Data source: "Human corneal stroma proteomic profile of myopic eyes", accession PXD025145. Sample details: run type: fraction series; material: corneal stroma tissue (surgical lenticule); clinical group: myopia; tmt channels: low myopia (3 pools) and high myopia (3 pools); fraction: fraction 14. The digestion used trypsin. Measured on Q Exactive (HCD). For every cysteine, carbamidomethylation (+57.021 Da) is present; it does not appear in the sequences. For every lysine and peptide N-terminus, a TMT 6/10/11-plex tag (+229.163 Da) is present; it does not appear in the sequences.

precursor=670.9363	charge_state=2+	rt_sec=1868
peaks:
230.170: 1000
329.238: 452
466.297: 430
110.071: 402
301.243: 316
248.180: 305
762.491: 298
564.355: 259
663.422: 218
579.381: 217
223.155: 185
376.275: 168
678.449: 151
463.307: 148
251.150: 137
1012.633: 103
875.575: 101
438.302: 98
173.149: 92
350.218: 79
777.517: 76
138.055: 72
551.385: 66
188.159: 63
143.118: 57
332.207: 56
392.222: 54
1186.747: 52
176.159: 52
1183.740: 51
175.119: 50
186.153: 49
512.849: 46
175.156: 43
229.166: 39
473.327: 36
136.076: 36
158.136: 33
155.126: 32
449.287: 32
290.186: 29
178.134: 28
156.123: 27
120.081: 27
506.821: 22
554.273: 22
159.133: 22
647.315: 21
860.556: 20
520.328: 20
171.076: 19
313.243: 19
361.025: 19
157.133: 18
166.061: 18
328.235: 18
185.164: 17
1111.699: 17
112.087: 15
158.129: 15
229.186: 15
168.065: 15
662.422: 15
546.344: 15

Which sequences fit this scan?
#1 VHIVVTSK | 99%

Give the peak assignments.
whole tag: 230.170
b1: 329.238
b2: 466.297
Imm-H: 110.071
a1: 301.243
y5: 762.491
y3: 564.355
y4: 663.422
b3: 579.381
int(HI-CO): 223.155
y1: 376.275
b4: 678.449
y2: 463.307
int(HI): 251.150
y7: 1012.633
y6: 875.575
a2: 438.302
int(HIV): 350.218
b5: 777.517
a3: 551.385
int(HIVV): 449.287
y7++: 506.821
b6-H2O: 860.556
p-NH3++: 662.422
y3-H2O: 546.344